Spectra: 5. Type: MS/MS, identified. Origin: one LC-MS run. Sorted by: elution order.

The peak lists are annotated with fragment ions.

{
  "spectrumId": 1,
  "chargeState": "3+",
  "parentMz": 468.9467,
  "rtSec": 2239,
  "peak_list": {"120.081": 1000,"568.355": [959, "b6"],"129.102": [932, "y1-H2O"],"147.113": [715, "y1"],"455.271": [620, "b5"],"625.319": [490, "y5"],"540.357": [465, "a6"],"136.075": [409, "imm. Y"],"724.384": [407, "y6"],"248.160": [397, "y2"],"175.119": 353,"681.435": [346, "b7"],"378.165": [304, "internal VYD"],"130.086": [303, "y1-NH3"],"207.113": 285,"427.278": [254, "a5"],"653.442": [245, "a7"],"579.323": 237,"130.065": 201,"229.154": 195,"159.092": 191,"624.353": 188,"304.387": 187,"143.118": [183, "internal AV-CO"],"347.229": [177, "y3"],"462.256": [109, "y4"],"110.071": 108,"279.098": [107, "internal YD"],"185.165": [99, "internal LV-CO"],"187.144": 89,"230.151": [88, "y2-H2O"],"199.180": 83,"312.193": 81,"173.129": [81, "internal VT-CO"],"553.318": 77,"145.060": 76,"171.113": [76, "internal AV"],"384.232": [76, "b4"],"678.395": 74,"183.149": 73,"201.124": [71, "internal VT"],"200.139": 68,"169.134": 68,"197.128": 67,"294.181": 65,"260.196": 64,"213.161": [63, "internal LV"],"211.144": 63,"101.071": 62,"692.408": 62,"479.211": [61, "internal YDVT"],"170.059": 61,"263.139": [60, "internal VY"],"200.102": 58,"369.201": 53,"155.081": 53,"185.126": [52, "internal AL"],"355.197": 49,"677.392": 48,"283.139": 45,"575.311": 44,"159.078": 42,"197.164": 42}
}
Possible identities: {"RAVGALLVYDVTK": 0.99}
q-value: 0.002

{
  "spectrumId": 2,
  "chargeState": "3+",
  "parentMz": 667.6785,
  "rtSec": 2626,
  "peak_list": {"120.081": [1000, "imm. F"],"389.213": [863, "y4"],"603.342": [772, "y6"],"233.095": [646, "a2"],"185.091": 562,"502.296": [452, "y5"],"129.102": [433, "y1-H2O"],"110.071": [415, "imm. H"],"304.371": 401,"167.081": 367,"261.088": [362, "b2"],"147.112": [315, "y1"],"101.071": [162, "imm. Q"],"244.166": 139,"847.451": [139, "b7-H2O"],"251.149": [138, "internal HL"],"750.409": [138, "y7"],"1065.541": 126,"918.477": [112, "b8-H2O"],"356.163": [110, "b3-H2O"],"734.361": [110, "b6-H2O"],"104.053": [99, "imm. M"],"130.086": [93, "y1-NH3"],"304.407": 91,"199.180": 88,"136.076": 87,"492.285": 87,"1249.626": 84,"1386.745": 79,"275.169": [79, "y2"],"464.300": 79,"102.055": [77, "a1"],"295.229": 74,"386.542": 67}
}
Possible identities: {"EMLLQHLASNNFTIGGQK": 0.90}
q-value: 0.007

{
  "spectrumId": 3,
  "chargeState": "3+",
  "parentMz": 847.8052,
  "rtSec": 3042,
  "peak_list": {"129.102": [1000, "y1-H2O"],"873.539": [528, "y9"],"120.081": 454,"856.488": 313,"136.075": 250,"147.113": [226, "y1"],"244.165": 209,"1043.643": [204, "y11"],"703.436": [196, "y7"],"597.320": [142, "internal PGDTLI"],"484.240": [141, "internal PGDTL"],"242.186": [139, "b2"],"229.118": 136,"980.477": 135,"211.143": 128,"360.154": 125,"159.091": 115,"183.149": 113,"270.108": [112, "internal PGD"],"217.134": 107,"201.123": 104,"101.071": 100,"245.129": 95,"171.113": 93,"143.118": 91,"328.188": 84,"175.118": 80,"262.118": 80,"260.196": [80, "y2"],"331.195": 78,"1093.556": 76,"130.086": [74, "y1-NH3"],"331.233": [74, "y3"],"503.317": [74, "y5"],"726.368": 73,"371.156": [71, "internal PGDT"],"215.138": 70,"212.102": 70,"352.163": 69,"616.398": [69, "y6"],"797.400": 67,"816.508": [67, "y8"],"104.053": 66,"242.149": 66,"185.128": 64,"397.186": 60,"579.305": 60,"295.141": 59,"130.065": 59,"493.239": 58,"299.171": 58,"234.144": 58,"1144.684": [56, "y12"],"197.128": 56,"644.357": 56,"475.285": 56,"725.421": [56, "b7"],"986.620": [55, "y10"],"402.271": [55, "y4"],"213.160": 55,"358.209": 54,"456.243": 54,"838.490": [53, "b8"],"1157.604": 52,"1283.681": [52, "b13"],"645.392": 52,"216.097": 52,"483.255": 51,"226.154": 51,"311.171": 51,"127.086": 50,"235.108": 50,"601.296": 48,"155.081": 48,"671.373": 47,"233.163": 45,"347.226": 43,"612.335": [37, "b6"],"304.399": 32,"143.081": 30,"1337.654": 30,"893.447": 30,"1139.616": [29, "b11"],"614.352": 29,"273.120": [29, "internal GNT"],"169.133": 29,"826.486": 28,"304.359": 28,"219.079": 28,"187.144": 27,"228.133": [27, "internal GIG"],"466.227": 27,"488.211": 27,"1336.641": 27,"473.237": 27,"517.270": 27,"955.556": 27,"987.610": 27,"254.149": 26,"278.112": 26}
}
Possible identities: {"IKPGDTLIEATSGNTGIGLSLTAALK": 0.99}
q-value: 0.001

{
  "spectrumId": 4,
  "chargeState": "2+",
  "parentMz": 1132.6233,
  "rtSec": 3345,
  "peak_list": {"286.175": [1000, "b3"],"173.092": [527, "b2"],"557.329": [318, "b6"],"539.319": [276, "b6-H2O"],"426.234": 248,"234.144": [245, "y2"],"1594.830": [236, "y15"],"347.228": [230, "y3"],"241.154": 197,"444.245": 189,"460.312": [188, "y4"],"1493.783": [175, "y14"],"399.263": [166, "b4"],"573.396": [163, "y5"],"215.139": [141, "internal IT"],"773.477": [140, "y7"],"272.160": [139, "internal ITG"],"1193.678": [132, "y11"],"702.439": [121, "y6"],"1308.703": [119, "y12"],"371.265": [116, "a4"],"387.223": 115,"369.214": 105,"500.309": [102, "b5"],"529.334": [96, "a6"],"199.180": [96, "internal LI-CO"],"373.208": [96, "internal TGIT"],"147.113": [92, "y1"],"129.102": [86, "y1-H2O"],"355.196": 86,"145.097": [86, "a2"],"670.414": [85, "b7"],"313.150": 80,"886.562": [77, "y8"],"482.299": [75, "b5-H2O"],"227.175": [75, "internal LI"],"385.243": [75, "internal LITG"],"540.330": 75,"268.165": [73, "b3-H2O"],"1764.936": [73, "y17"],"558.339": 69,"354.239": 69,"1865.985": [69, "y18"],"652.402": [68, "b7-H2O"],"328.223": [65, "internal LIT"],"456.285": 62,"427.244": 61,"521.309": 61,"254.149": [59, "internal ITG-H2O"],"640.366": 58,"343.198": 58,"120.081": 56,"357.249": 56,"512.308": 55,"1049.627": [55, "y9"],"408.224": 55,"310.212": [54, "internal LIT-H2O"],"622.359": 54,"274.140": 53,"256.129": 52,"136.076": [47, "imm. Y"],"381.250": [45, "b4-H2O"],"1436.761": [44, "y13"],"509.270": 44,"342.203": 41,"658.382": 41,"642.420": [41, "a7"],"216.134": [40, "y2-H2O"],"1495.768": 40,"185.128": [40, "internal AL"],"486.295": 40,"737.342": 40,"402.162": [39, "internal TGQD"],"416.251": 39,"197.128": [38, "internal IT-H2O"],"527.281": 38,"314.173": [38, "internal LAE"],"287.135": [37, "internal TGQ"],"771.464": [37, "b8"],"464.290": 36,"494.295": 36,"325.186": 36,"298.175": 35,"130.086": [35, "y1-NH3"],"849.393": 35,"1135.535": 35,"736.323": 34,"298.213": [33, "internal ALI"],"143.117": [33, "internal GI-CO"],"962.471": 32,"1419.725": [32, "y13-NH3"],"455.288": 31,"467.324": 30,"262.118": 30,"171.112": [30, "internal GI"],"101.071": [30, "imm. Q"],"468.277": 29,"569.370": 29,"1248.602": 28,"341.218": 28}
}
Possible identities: {"TALITGITGQDGSYLAELLLSK": 0.99}
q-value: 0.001

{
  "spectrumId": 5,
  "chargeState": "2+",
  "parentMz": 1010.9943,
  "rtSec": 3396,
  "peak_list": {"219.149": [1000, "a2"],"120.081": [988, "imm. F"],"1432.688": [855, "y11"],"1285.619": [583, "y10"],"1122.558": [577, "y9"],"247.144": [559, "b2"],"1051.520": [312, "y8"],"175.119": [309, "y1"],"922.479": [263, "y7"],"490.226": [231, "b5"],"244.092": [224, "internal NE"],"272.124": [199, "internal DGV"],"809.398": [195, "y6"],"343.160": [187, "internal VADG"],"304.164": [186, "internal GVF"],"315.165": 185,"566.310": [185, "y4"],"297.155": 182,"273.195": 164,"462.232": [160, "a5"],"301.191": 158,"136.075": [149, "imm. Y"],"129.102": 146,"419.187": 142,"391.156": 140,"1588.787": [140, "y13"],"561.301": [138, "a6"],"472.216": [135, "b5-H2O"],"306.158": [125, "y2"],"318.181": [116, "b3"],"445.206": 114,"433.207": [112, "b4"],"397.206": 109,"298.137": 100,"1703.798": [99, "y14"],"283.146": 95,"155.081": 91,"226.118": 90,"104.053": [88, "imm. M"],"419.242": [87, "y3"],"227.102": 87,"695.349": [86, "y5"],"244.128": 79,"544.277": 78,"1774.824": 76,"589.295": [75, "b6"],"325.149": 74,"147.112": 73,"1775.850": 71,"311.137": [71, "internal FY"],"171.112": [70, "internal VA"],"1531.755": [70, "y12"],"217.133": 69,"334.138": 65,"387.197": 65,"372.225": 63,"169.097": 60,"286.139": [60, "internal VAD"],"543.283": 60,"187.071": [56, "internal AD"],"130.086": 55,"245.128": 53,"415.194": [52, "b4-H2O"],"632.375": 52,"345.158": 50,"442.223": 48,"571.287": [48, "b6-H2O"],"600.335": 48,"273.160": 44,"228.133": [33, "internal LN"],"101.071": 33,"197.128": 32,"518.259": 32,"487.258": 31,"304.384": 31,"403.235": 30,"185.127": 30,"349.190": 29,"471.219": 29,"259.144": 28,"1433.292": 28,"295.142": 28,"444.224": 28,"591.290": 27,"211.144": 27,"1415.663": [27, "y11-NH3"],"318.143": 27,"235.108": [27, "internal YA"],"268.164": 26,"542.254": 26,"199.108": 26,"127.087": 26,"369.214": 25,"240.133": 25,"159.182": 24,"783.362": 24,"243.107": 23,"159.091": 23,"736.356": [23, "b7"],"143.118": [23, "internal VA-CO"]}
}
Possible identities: {"FVADGVFYAELNEFLMR": 0.99}
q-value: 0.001

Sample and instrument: Sample organism: Prorocentrum donghaiense. Sample conditions: material: cells (field phytoplankton); setting: coastal sea, dinoflagellate bloom area; extract: tryptic peptides, high-pH reversed-phase fraction. enzyme=trypsin. Fragmentation by HCD; spectra measured on Q Exactive HF.